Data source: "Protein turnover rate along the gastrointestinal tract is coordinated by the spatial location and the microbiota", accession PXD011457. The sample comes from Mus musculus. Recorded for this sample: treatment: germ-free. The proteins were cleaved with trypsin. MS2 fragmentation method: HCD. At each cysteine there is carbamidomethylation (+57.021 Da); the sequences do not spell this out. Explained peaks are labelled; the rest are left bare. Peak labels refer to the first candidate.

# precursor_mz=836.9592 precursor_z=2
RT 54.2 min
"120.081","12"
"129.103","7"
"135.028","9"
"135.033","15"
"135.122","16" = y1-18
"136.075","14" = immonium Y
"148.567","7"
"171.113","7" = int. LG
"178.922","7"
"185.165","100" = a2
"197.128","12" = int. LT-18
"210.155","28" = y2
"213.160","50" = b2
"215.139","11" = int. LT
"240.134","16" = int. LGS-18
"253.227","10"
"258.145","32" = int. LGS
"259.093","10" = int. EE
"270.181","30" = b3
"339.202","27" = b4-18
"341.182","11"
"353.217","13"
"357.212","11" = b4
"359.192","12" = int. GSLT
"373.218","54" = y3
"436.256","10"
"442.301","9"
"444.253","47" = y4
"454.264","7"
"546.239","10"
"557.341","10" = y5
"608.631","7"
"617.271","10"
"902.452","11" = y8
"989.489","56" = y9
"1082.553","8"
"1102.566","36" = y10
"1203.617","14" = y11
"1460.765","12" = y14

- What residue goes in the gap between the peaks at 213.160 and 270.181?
  Peak-to-peak difference 57.021; matches glycine (G), residue mass 57.021.

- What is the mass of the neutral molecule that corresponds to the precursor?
  Result 1671.904 Da; calc: (m/z − 1.00728) × 2.

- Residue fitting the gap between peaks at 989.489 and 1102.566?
  The difference is 113.077, which corresponds to leucine or isoleucine (L/I), residue mass 113.084.

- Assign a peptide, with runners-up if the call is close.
  VLGSLTLSSEELAYGK[Label:13C(6)]
Reliability: firm, 99%
Alternatives: none

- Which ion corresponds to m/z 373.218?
  The m/z 373.218 peak is y3, meaning the last 3 residues (YGK), charge 1+.